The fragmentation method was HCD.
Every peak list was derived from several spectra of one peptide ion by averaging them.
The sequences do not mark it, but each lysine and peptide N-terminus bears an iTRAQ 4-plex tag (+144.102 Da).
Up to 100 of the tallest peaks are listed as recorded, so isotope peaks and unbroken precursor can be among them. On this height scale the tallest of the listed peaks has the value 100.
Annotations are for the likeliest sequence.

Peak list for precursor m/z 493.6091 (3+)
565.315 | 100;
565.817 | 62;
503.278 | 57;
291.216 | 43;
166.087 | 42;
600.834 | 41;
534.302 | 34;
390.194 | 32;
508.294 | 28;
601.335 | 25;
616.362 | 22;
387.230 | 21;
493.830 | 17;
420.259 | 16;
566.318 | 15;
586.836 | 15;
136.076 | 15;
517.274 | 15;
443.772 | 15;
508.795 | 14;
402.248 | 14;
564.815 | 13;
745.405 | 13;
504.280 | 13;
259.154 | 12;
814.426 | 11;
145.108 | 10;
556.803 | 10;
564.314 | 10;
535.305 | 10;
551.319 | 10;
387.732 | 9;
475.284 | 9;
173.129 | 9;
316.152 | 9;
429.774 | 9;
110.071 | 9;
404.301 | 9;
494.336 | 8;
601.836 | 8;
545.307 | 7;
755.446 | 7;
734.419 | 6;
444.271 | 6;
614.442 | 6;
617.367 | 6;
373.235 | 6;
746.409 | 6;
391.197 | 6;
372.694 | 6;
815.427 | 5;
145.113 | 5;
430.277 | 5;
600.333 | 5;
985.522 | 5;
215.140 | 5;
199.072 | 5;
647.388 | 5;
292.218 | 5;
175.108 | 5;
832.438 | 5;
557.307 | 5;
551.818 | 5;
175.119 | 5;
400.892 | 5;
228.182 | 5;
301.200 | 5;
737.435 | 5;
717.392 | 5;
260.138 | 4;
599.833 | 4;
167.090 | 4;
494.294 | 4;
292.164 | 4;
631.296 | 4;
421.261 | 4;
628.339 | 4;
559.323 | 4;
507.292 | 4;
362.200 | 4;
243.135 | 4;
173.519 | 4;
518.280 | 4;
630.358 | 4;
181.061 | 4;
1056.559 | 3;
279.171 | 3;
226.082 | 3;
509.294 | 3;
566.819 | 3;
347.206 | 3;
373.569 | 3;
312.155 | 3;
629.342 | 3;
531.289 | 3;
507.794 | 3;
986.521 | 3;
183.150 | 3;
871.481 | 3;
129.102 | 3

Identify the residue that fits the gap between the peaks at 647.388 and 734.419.
Here the gap is 87.031, a match for serine (S) with its residue mass of 87.032.

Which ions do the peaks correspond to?
* 145.108 = intact tag
* 259.154 = b1
* 291.216 = y1
* 292.218 = y1 M+1
* 362.200 = a2
* 390.194 = b2
* 391.197 = b2 M+1
* 402.248 = y2-H2O
* 420.259 = y2
* 421.261 = y2 M+1
* 475.284 = a3
* 503.278 = b3
* 504.280 = b3 M+1
* 517.274 = y3-NH3
* 518.280 = y3-NH3 M+1
* 534.302 = y3
* 535.305 = y3 M+1
* 616.362 = b4
* 617.367 = b4 M+1
* 630.358 = y4-NH3
* 647.388 = y4
* 717.392 = y5-NH3
* 734.419 = y5
* 745.405 = b5
* 746.409 = b5 M+1
* 814.426 = b6-H2O
* 815.427 = b6-H2O M+1
* 832.438 = b6

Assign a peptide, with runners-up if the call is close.
NMIIESLNEK
Assignment confidence: 0.99